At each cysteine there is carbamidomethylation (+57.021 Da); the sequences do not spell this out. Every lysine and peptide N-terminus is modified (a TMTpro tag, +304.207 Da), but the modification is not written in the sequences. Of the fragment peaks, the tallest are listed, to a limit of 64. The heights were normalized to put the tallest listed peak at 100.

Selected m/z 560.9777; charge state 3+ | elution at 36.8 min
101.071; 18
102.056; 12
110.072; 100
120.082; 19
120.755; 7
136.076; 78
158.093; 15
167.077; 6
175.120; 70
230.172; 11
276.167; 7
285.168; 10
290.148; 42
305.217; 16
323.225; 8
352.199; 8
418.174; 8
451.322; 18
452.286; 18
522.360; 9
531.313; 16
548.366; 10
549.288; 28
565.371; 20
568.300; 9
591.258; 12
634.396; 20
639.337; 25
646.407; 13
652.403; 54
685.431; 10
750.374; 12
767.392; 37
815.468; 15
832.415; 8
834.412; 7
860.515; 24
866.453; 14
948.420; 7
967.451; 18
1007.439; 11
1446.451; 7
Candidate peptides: {"FLSYVQAQHQR": "99%"}
PTMs: only the fixed ones
Formula: C70[13C]7H118N20[15N]2O20
Explained intensity: 63%
Bonds covered: 8 of 10
Protein's organism: Mus musculus
Neutral mass: 1679.911 Da
Annotated peaks:
101.071; 18 <imm Q>
102.056; 12 <?>
110.072; 100 <imm H>
120.082; 19 <imm F>
120.755; 7 <?>
136.076; 78 <imm Y>
158.093; 15 <y1-NH3>
167.077; 6 <?>
175.120; 70 <y1>
230.172; 11 <?>
276.167; 7 <?>
285.168; 10 <y2-H2O>
290.148; 42 <?>
305.217; 16 <tag ion>
323.225; 8 <?>
352.199; 8 <?>
418.174; 8 <?>
451.322; 18 <?>
452.286; 18 <b1>
522.360; 9 <?>
531.313; 16 <?>
548.366; 10 <?>
549.288; 28 <?>
565.371; 20 <b2>
568.300; 9 <y4>
591.258; 12 <?>
634.396; 20 <b3-H2O>
639.337; 25 <y5>
646.407; 13 <?>
652.403; 54 <b3>
685.431; 10 <?>
750.374; 12 <y6-NH3>
767.392; 37 <y6>
815.468; 15 <b4>
832.415; 8 <?>
834.412; 7 <?>
860.515; 24 <?>
866.453; 14 <?>
948.420; 7 <?>
967.451; 18 <?>
1007.439; 11 <?>
1446.451; 7 <?>

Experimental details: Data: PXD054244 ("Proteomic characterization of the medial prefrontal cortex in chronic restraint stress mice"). Organism(s): Mus musculus. Recorded for this sample: material: medial prefrontal cortex. Digestion was done with trypsin. The peptides were measured on Orbitrap Fusion Lumos.